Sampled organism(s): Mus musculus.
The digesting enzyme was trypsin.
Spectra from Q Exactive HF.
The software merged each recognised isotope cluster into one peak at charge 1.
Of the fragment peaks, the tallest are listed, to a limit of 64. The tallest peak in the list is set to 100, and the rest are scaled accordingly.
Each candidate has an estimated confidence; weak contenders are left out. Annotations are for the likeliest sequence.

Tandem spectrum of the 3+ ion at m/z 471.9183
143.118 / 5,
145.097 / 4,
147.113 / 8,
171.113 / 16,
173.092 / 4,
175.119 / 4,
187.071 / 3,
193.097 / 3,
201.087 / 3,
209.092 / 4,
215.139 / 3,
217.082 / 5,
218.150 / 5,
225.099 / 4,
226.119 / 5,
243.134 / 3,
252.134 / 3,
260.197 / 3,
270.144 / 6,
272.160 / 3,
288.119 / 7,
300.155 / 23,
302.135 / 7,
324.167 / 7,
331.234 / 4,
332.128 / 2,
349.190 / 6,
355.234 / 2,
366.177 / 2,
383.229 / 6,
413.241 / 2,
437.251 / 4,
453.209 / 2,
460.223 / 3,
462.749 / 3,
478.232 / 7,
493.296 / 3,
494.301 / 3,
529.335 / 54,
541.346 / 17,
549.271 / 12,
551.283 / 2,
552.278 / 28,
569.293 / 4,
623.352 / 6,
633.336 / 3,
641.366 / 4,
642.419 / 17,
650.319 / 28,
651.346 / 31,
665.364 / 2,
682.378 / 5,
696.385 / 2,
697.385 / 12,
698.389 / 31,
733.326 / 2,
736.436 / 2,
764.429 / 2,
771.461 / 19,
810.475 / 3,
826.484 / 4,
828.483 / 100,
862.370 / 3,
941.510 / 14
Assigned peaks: 147.113 -> y1; 218.150 -> y2; 349.190 -> y3; 478.232 -> y4; 549.271 -> y5; 650.319 -> y6; 324.167 -> b3; 437.251 -> b4; 552.278 -> b5; 651.346 -> b6; 764.429 -> b7; 460.223 -> y4-18; 633.336 -> b6-18; 623.352 -> a6; 736.436 -> a7; 302.135 -> internal TAE; 332.128 -> internal AEM; 366.177 -> internal HID; 453.209 -> internal SHID
Proposed peptides: {"VSHIDVITAEMAK": "99%"}
Mods: none
Calculated monoisotopic mass: 1412.7334 Da
Precursor mass error: -0.2 ppm
Explained intensity: 28%
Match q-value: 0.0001
From protein: Structural maintenance of chromosomes protein 3 (Smc3, Q9CW03)
Neutral mass: 1412.733 Da
Order not fixed by the main ion series: V1-H3